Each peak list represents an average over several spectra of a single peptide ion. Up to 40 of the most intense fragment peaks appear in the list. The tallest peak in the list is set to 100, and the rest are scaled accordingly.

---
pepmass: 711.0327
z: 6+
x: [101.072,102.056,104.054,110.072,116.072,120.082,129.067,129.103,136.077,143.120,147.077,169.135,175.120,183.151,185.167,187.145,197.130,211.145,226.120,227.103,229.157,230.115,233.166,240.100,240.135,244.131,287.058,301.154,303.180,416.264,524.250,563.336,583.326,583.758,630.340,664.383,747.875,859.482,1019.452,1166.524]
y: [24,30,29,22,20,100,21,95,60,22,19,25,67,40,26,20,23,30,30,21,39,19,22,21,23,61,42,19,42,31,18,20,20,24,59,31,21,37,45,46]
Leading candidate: E[Glu->pyro-Glu]QANVALM[Oxidation]FLTGRDNEVDKILGLEIGADDYITKPFNPR
ID confidence: weak
Fragment annotation: 101.07 [imm Q], 102.06 [imm E], 104.05 [imm M], 120.08 [imm F], 136.08 [imm Y], 175.12 [y1], 240.10 [b2], 524.25 [b5], 630.34 [y5], 859.48 [y7]

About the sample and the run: The analysed material came from Escherichia coli. MS2 fragmentation method: HCD.